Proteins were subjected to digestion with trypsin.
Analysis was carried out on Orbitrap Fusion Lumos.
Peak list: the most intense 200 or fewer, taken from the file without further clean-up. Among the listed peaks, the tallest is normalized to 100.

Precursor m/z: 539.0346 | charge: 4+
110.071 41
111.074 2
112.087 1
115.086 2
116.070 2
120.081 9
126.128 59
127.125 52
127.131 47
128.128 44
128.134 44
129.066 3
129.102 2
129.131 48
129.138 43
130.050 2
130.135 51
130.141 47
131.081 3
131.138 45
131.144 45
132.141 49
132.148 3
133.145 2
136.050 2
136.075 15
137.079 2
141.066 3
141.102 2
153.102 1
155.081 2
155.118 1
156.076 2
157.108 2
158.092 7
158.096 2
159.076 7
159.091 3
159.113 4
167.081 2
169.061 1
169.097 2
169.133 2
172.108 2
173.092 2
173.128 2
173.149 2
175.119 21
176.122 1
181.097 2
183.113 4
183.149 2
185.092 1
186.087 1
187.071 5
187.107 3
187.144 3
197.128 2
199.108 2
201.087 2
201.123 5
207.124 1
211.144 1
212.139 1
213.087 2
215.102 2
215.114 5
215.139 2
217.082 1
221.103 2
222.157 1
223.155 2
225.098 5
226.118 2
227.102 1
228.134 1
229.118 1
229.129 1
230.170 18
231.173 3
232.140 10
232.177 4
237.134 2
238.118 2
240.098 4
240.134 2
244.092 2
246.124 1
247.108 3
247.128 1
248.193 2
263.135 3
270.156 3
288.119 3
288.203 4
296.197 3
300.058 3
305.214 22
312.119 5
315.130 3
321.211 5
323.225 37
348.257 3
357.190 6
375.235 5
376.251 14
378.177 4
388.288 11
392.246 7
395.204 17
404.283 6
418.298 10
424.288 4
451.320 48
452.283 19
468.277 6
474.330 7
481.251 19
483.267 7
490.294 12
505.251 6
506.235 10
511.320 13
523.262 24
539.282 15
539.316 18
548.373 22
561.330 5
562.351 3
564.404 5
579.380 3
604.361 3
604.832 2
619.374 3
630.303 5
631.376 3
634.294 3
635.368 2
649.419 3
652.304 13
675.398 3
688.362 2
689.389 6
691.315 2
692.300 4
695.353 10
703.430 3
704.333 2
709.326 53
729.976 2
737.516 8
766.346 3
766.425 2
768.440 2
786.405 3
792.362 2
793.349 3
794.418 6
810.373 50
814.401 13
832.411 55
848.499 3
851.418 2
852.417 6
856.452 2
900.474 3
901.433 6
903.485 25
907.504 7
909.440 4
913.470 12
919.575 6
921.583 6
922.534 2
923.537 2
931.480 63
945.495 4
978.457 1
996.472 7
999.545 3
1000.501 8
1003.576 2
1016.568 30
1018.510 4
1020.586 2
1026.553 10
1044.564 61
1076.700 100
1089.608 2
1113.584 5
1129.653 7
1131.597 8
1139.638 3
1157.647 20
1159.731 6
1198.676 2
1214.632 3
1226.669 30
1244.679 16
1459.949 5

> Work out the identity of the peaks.
110.071 [imm. H] | 111.074 [imm. H 13C] | 112.087 [imm. R-NH3] | 126.128 [reporter] | 127.125 [reporter] | 127.131 [reporter] | 128.128 [reporter] | 128.134 [reporter] | 129.131 [reporter] | 129.138 [reporter] | 130.135 [reporter] | 130.141 [reporter] | 131.081 [int TG-CO] | 131.138 [reporter] | 131.144 [reporter] | 132.141 [reporter] | 132.148 [reporter] | 133.145 [reporter] | 136.075 [imm. Y] | 137.079 [imm. Y 13C] | 141.066 [int TG-H2O] | 157.108 [y1-H2O] | 158.092 [y1-NH3] | 159.076 [int TG] | 159.113 [int SV-CO] | 169.061 [int GE-H2O] | 169.097 [int SV-H2O] | 173.128 [int LS-CO] | 175.119 [y1] | 176.122 [y1 13C] | 183.113 [int LS-H2O] | 187.071 [int GE] | 187.107 [int SV] | 201.123 [int LS] | 215.102 [int DV] | 215.114 [y2-NH3] | 217.082 [int TD] | 232.140 [y2] | 288.119 [int TGE] | 305.214 [cleaved tag] | 315.130 [int GEQ] | 378.177 [y3-NH3] | 395.204 [y3] | 505.251 [y4-H2O] | 506.235 [y4-NH3] | 523.262 [y4] | 634.294 [y5-H2O] | 652.304 [y5] | 691.315 [y6-H2O] | 692.300 [y6-NH3] | 709.326 [y6] | 792.362 [y7-H2O] | 793.349 [y7-NH3] | 810.373 [y7] | 814.401 [b5-H2O] | 832.411 [b5] | 903.485 [a6] | 909.440 [y8] | 913.470 [b6-H2O] | 931.480 [b6] | 978.457 [y9-H2O] | 996.472 [y9] | 1016.568 [a7] | 1026.553 [b7-H2O] | 1044.564 [b7] | 1129.653 [a8] | 1139.638 [b8-H2O] | 1157.647 [b8] | 1226.669 [b9-H2O] | 1244.679 [b9]

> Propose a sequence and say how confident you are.
[+304.2071]-HSSTDVLLSVTGEQYGR
Confidence in the match: 99%

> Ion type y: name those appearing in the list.
y1, y2, y3, y4, y5, y6, y7, y8 and y9.

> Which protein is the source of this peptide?
Stromal cell-derived factor 2 (Sdf2, Q9DCT5), residues 152 to 168.

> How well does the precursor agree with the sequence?
Since the calculated m/z is 539.0344, the error works out to +0.4 ppm.